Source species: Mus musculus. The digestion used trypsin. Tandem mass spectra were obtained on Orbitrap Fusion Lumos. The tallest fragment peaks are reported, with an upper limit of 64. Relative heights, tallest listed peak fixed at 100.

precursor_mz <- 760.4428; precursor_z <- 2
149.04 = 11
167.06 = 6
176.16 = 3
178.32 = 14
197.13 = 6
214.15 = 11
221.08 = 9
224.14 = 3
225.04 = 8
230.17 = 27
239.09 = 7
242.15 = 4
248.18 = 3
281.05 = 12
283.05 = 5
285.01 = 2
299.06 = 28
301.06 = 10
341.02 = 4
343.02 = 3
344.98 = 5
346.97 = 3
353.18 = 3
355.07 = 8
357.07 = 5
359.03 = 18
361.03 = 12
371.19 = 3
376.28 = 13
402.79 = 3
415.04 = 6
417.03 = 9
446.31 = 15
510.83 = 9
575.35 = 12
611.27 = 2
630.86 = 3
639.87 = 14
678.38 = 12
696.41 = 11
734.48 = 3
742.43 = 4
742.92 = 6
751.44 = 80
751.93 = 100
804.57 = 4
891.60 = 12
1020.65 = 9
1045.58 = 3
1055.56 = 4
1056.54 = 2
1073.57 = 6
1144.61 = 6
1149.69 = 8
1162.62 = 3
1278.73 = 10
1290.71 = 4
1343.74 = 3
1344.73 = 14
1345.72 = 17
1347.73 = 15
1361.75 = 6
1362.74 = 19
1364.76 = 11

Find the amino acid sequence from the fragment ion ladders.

At charge 2+, a precursor m/z of 760.4428 gives a neutral mass of 1518.871 Da.

y ions, from the C-terminus, starting at water plus a proton (19.018):
y1 376.28: +357.26 = K(+229.16)
y3 804.57: +428.29 = possibly A + K(+229.16) (order not shown)
y4 891.60: +87.03 = S
y5 1020.65: +129.05 = E
y6 1149.69: +129.04 = E
y7 1278.73: +129.04 = E
MH+ minus the last y ion: 241.15 = possibly L/I + Q (order not shown)

b ions, from the N-terminus, starting at a proton (1.007):
b2 242.15: +241.14 = possibly L/I + Q (order not shown)
b3 371.19: +129.04 = E
b 1073.57: +702.38 = residues left unassigned
b 1144.61: +71.04 = A
Last b ion to whole peptide (MH+, less water): 357.26 = K(+229.16)

From b 1073.57, y 804.57 and the neutral mass: 357.25 = K(+229.16)

Putting the steps together: [241.14 Da]EEESK[+229.1629]AK[+229.1629]. This is not a full sequence.

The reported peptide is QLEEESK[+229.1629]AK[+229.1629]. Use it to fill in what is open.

241.14 Da is QL, whose residues add up to 241.143.
Total: 1518.866 Da calculated, 1518.871 Da from the precursor.

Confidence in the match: 99%
What each peak is: [(751.93, "precursor-17^2"), (751.44, "precursor-18^2"), (230.17, "tag ion"), (446.31, "y4^2"), (639.87, "y7^2"), (376.28, "y1"), (575.35, "y6^2"), (891.60, "y4"), (214.15, "a2"), (696.41, "y8^2"), (1278.73, "y7"), (510.83, "y5^2"), (1020.65, "y5"), (1149.69, "y6"), (1144.61, "b8"), (1073.57, "b7"), (804.57, "y3"), (1055.56, "b7-18"), (242.15, "b2"), (630.86, "y7-18^2"), (224.14, "b2-18"), (371.19, "b3"), (1045.58, "a7"), (353.18, "b3-18"), (611.27, "b5-18"), (1056.54, "b7-17")]